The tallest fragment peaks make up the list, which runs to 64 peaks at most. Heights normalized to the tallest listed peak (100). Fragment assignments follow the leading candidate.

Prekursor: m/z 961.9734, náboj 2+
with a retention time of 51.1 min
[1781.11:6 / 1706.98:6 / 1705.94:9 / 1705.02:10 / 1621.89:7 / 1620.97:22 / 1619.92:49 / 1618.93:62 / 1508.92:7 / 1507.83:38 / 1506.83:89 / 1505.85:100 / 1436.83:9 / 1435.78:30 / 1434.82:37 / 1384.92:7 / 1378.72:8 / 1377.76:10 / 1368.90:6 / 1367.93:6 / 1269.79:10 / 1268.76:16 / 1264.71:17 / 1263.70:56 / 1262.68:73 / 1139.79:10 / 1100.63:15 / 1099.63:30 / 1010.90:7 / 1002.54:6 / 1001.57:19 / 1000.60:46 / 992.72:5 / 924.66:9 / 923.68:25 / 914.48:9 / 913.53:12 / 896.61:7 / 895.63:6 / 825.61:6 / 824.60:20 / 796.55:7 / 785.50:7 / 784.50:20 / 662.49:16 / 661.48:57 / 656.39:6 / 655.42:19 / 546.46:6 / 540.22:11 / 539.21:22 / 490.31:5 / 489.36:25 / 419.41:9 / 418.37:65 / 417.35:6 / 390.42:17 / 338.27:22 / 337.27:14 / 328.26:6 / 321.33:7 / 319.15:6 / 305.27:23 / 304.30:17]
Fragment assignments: 321.33: y2-NH3; 338.27: y2; 390.42: a1; 418.37: b1; 419.41: b1 M+1; 489.36: b2; 490.31: b2 M+1; 546.46: b3; 655.42: y4; 656.39: y4 M+1; 661.48: b4; 662.49: b4 M+1; 784.50: y5; 785.50: y5 M+1; 796.55: a5; 824.60: b5; 825.61: b5 M+1; 896.61: y6-NH3; 913.53: y6; 923.68: b6; 924.66: b6 M+1; 992.72: b7-H2O; 1000.60: y7; 1001.57: y7 M+1; 1099.63: y8; 1100.63: y8 M+1; 1139.79: b8; 1262.68: y9; 1263.70: y9 M+1; 1268.76: b9; 1269.79: b9 M+1; 1367.93: b10; 1368.90: b10 M+1; 1377.76: y10; 1378.72: y10 M+1; 1434.82: y11; 1435.78: y11 M+1; 1505.85: y12; 1506.83: y12 M+1
Suggested sequence: [+304.2054]-IAGDYVSEEVW[+31.9898]YR (highly likely)
Modifications: an iTRAQ 8-plex tag on the N-terminus and dioxidation on W11 | Molecular formula: C80[13C]7H127N20[15N]O28 | Monoisotopic mass: 1921.9365 Da

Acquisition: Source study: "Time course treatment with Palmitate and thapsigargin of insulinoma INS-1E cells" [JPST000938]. The sample material stems from Rattus rattus. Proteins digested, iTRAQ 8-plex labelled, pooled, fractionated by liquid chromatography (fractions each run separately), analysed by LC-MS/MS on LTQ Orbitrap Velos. The digesting enzyme was trypsin. The fragmentation method was CID, and the measurements were made on LTQ Orbitrap Velos. Fragments were measured at unit resolution, so match them within 0.5 m/z.